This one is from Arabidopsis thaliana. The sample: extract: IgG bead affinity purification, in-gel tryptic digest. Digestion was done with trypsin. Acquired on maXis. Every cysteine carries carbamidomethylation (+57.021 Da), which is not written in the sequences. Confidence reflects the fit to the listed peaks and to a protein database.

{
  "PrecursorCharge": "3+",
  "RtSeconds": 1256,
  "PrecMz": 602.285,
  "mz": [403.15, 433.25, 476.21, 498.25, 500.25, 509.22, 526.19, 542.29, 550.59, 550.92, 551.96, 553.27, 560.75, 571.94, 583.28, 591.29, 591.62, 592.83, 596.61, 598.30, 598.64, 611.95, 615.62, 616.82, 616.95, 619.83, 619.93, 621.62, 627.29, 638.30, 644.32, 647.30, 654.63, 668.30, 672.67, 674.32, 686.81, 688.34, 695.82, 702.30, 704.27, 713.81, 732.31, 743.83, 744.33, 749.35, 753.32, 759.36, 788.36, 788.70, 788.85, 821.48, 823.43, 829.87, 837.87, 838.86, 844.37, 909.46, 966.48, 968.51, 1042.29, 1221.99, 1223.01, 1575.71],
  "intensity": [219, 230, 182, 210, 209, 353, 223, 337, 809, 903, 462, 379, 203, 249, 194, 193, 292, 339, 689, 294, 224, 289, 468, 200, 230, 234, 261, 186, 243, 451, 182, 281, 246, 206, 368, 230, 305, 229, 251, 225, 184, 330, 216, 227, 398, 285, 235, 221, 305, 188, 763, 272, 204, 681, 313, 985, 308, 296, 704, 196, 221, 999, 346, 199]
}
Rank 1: KTANDGDHGSEFLNTAK (very high)
Modified residues: none | Calculated mass: 1803.8388 Da | Intensity explained: 28% | Bonds covered: 10 of 16 | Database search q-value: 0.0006
Peak annotations: y16²⁺ (838.86), y9 (966.48), parent-NH3³⁺ (596.61), b16²⁺ (829.87), y12²⁺ (638.30), y14-NH3²⁺ (744.33), b13²⁺ (686.81), y15²⁺ (788.36), y8 (909.46), y13²⁺ (695.82), y4 (433.25), b14²⁺ (743.83), b7 (702.30), y15 (1575.71)